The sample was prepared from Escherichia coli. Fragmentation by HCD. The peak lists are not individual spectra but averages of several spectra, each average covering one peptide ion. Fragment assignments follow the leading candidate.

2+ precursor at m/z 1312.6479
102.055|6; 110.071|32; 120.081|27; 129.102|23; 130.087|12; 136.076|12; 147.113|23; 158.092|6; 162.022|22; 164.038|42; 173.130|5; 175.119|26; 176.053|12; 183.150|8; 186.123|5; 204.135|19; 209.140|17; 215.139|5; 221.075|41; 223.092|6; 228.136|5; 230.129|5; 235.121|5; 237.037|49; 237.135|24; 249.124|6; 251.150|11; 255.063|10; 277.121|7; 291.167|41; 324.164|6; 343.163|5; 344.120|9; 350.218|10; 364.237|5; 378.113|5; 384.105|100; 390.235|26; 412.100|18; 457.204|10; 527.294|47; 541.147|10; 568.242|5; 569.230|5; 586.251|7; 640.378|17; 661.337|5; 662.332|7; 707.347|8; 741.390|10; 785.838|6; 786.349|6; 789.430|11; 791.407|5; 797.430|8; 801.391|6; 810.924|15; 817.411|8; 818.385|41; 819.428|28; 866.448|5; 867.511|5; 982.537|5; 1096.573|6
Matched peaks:
a1+: 102.055
imm H: 110.071
imm F: 120.081
y1-H2O+: 129.102
y1-NH3+: 130.087
y1+: 147.113
y2-H2O+: 186.123
y2+: 204.135
y3+: 291.167
HVS internal: 324.164
DNI internal: 343.163
NDN internal: 344.120
IHV internal: 350.218
IIH internal: 364.237
y4+: 390.235
NDNI internal: 457.204
y5+: 527.294
y6+: 640.378
y8+: 867.511
y9+: 982.537
y10+: 1096.573
Sequences that fit:
#1 ETEAIGHVVRC(cam)FENDNIIHVSGK (prob. 90%)
Modifications: carbamidomethylation on C11 | Matched intensity: 34% | Bond coverage: 9 of 22 | Source protein: Ribosome-binding ATPase YchF (ychF, P0ABU2) | Residues: 96-118 | Species: Escherichia coli | Residues the ladder does not order: E1-E13, N16-I17